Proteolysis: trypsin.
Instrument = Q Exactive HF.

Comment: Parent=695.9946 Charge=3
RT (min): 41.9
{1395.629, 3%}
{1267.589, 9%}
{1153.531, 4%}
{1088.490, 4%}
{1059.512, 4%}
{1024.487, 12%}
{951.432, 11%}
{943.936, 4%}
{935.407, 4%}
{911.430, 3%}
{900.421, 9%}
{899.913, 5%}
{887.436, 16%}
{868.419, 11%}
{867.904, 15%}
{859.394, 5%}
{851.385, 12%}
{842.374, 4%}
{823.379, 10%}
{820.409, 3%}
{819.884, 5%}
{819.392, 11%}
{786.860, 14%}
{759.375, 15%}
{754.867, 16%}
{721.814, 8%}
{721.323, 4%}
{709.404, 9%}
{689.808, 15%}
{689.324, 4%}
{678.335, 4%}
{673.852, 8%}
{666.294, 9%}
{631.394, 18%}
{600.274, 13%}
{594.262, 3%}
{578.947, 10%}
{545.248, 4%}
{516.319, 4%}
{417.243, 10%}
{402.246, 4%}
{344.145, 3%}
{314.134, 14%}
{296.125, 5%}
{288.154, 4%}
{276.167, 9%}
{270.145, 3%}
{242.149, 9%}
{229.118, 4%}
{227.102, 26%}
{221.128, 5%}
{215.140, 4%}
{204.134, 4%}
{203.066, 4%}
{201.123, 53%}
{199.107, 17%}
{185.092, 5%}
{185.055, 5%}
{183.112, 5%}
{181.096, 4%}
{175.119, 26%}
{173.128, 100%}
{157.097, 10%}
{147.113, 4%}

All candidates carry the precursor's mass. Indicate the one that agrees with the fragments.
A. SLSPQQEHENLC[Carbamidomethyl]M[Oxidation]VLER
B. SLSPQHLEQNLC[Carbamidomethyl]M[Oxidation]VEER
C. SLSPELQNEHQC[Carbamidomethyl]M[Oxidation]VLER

Option C. The counts of b and y ions that match are 8 for A, 5 for B and 12 for C.

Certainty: near certain, 99%
Peak annotations: 175.12 y1, 417.24 y3, 516.32 y4, 823.38 y6, 951.43 y7, 1088.49 y8, 666.29 y10++, 786.86 y12++, 851.39 y13++, 899.91 y14++, 201.12 b2, 288.15 b3, 759.38 y6-CH4SO, 887.44 y7-CH4SO, 1153.53 y9-CH4SO, 600.27 y9-H2O++, 1267.59 y10-CH4SO, 721.32 y11-H2O++, 721.81 y11-NH3++, 754.87 y12-CH4SO++, 819.39 y13-CH4SO++, 842.37 y13-H2O++, 183.11 b2-H2O, 270.15 b3-H2O, 173.13 a2, 157.10 int. SP-CO, 185.09 int. SP, 199.11 int. PE-CO, 227.10 int. PE, 242.15 int. LQ, 296.13 int. SPE-H2O, 314.13 int. SPE, 900.42 y14++ iso1